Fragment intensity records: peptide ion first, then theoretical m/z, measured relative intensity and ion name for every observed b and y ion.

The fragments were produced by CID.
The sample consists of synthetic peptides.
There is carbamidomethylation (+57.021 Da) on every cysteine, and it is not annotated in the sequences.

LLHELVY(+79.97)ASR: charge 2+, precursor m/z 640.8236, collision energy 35
262.151 : 3 = y2+
333.188 : 3 = y3+
364.234 : 10 = b3+
493.277 : 11 = b4+
510.252 : 2 = b8++
527.740 : 100 = y8++
576.218 : 16 = y4+
584.282 : 8 = y9++
606.361 : 12 = b5+
675.286 : 18 = y5+
705.429 : 9 = b6+
788.370 : 27 = y6+
917.413 : 18 = y7+
948.459 : 3 = b7+
1019.496 : 4 = b8+
1054.472 : 4 = y8+
1106.528 : 2 = b9+

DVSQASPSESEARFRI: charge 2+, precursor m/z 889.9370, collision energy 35
435.271 : 2 = y3+
501.230 : 2 = b5+
588.262 : 2 = b6+
596.309 : 4 = y10++
639.826 : 2 = y11++
662.410 : 12 = y5+
675.344 : 4 = y12++
739.373 : 2 = y13++
782.889 : 8 = y14++
824.390 : 29 = b15++
832.424 : 100 = y15++
878.484 : 8 = y7+
1191.612 : 4 = y10+
1344.603 : 2 = b13+

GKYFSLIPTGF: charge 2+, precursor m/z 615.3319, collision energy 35
223.108 : 2 = y2+
324.155 : 1 = y3+
421.208 : 100 = y4+
496.255 : 8 = b4+
532.792 : 4 = b10++
534.292 : 34 = y5+
583.287 : 3 = b5+
647.376 : 2 = y6+
696.372 : 28 = b6+
734.408 : 6 = y7+
809.456 : 97 = b7+
1007.556 : 3 = b9+
1044.540 : 2 = y9+
1064.578 : 2 = b10+